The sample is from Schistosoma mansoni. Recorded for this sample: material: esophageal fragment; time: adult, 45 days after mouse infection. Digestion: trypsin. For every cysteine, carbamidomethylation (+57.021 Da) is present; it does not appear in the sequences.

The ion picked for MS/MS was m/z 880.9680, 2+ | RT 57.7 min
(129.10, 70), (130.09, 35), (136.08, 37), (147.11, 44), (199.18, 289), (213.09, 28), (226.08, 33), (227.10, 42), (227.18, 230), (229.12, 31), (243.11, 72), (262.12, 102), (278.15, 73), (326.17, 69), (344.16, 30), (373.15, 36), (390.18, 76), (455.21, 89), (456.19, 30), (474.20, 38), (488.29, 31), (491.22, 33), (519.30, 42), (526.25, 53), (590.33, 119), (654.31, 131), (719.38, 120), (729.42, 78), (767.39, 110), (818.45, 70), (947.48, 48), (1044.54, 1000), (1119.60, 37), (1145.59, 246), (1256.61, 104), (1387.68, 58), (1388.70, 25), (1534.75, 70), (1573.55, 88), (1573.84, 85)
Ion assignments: 147.11 -> y1, 278.15 -> y2, 519.30 -> y4, 590.33 -> y5, 719.38 -> y6, 818.45 -> y7, 947.48 -> y8, 1044.54 -> y9, 1145.59 -> y10, 1387.68 -> y12, 1534.75 -> y13, 227.18 -> b2, 488.29 -> b4, 129.10 -> y1-H2O, 130.09 -> y1-NH3, 1256.61 -> y11-NH3, 199.18 -> a2, 227.10 -> internal PE, 229.12 -> internal EV, 243.11 -> internal NQ, 262.12 -> internal FN, 326.17 -> internal PEV, 344.16 -> internal NQT, 390.18 -> internal FNQ, 455.21 -> internal PEVE, 491.22 -> internal FNQT, 526.25 -> internal PEVEA, 654.31 -> internal PEVEAQ
Rank 1: IIFNQTPEVEAQIMK
Match confidence: confident
Modified residues: none | Elemental formula: C79H129N19O24S | Calculated mass: 1759.9179 Da | Explained intensity: 84%